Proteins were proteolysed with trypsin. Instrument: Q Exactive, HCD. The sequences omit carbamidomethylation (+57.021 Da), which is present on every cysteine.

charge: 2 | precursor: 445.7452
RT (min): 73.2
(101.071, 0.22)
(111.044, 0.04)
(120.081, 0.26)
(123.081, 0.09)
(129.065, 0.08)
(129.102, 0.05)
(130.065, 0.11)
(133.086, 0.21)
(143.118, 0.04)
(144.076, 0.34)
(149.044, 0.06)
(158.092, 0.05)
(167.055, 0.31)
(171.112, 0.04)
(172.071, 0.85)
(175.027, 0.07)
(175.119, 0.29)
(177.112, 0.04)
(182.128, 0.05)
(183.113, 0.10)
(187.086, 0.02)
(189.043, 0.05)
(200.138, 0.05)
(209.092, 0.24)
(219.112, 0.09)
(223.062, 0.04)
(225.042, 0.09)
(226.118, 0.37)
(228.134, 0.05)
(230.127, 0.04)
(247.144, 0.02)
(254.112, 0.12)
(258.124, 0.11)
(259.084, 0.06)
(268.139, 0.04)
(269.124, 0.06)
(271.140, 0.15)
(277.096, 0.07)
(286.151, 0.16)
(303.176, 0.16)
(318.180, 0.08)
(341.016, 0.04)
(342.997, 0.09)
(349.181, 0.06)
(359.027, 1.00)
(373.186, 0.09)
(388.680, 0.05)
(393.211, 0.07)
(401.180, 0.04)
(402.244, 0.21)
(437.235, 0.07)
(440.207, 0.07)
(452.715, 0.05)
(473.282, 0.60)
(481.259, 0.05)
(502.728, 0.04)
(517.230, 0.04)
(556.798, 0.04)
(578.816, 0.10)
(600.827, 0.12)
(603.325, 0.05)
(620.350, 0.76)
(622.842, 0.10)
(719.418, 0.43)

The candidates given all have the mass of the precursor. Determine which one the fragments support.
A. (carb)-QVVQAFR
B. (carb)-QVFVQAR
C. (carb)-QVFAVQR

Best fit: C

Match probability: 0.90
Marked peaks: y1 +R = 175.119 | y2 +Q = 303.176 | y3 +V = 402.244 | y4 +A = 473.282 | y5 +F = 620.350 | y6 +V = 719.418 | b1 +(carb)-Q = 172.071 | b2 +V = 271.140 | y1-NH3 = 158.092 | y2-NH3 = 286.151 | y5-NH3 = 603.325 | b2-NH3 = 254.112 | b3-NH3 = 401.180 | a1 = 144.076 | parent-NH3^2 = 437.235 | int. AV-CO = 143.118 | int. AV = 171.112 | int. VQ-CO = 200.138 | int. FA = 219.112 | int. VQ = 228.134 | int. VF = 247.144 | int. VFA = 318.180 | imm. Q = 101.071 | imm. F = 120.081